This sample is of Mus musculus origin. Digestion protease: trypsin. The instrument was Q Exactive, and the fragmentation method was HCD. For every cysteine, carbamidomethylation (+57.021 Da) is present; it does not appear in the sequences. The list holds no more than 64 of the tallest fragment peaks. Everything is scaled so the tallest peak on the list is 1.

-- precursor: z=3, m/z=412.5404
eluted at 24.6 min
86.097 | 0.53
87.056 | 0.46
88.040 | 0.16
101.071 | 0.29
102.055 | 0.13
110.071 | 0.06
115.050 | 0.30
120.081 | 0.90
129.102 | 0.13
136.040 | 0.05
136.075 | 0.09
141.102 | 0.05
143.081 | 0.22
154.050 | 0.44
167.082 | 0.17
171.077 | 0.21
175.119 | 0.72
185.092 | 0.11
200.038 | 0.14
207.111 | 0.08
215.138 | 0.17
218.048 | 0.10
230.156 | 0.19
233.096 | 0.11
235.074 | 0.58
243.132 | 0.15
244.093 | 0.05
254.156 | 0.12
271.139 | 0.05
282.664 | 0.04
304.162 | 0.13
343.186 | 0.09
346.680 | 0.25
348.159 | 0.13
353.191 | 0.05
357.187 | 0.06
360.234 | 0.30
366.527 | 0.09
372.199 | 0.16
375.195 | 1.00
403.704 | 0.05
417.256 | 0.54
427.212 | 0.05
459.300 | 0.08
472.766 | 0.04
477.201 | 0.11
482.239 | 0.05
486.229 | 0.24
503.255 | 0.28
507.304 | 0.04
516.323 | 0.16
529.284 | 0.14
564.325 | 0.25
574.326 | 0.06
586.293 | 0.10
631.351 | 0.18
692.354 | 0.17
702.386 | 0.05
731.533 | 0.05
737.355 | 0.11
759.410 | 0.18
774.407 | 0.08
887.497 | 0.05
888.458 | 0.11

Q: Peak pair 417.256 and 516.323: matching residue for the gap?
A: The match is valine (V): gap 99.067, residue mass 99.068.

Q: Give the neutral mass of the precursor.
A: Subtract 1.00728 from the m/z and multiply the result by 3: 1234.599 Da.

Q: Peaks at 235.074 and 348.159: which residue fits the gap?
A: Difference 113.085, in line with leucine or isoleucine (L/I) (residue mass 113.084).

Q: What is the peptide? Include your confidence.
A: SM[+15.9949]IEQDVK[+114.0429]R
Match confidence: 0.99

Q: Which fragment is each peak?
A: y1 at 175.12, y2 at 417.26, y3 at 516.32, y4 at 631.35, y5 at 759.41, y6 at 888.46, b2 at 235.07, b3 at 348.16, b4 at 477.20, b2-64 at 171.08, imm(L/I) at 86.10, imm(D) at 88.04, imm(Q) at 101.07, imm(E) at 102.06

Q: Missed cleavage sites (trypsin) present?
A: No, none.

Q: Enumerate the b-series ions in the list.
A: b2, b3 and b4.

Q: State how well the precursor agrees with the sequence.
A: The error is +1.4 ppm relative to the theoretical m/z of 412.5398.